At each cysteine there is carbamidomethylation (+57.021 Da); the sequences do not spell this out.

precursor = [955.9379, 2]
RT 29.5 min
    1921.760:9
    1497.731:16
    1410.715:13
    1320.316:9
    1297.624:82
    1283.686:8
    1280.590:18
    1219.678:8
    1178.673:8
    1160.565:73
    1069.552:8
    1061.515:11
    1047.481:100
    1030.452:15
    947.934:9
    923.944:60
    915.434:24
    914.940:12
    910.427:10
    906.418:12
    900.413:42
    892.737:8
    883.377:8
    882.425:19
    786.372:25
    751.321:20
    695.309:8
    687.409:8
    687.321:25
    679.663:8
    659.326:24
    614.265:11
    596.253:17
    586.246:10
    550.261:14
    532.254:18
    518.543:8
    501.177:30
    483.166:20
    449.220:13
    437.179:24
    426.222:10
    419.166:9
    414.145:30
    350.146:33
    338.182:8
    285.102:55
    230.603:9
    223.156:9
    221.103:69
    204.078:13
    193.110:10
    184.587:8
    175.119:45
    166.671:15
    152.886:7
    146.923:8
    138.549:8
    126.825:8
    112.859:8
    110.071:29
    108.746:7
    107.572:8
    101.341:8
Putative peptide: M[Oxidation]HESLHLFNSICNHR
Confidence: confident, 99%
Mods: oxidation on M1
Formula: C80H123N27O24S2
Theoretical neutral mass: 1909.8676 Da
Matched intensity: 72%
Protein: Guanine nucleotide-binding protein G(t) subunit alpha-1 (GNAT1, P11488)
Species: Homo sapiens
Stretches of unproven order: S10-C12, N13-H14
Annotated peaks: {"H immonium": 110.071, "y1": 175.119, "b2-CH4SO": 221.103, "b2": 285.102, "internal SLH": 338.182, "b3-CH4SO": 350.146, "b3": 414.145, "y3": 426.222, "b4-CH4SO": 437.179, "b4-H2O": 483.166, "b4": 501.177, "b5-CH4SO": 550.261, "b5-H2O": 596.253, "b5": 614.265, "b6-CH4SO": 687.321, "b6": 751.321, "y6": 786.372, "y14++": 882.425, "y7": 900.413, "precursor-CH4SO++": 923.944, "y8-NH3": 1030.452, "y8": 1047.481, "b9-CH4SO": 1061.515, "y9": 1160.565, "y10-NH3": 1280.590, "y10": 1297.624, "y11": 1410.715, "y12": 1497.731}

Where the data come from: Source species: Homo sapiens. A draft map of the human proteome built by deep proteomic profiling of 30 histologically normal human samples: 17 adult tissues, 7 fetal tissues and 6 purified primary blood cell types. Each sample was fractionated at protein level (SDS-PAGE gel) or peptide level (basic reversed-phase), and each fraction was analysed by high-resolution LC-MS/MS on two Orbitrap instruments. Conditions of this sample: clinical group: histologically normal; time: adult; material: retina; extract: SDS-PAGE gel protein fractionation; method: gel fractionation, LTQ Orbitrap Velos; fraction: 20. Cleavage enzyme: trypsin. Frag. method: HCD.